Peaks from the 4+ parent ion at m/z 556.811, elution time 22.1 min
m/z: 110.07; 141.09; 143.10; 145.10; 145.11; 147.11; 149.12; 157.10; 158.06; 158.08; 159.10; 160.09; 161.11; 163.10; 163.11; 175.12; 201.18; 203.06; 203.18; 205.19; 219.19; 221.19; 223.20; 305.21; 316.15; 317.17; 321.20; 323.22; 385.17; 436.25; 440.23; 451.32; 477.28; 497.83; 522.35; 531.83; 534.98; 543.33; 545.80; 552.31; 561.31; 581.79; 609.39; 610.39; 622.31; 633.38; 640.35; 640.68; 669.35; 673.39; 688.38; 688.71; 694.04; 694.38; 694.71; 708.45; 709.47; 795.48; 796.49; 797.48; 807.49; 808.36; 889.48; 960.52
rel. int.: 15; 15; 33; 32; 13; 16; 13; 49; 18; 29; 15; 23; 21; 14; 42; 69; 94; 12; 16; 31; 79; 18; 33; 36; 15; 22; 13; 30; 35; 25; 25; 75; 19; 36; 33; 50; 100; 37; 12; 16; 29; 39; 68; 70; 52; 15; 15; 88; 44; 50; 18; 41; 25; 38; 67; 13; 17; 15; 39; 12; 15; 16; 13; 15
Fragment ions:
m/z 175.12: y1
m/z 305.21: tag ion
m/z 436.25: b1
m/z 440.23: b5^2+
m/z 531.83: y7^2+
m/z 534.98: y12^3+
m/z 543.33: y5
m/z 552.31: p-H2O^4+
m/z 561.31: b10^3+
m/z 581.79: b8^2+
m/z 622.31: b3
m/z 673.39: y10^2+
Best match: (itraq8)-MGETRPADSK(itraq8)PGTIR (medium)

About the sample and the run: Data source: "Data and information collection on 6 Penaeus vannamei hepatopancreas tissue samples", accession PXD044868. The sample under study is from Penaeus vannamei. Sample details: material: hepatopancreas; treatment: white spot syndrome virus infection; time: 12 h post infection. Proteins were subjected to digestion with trypsin. Which instrument? Q Exactive HF.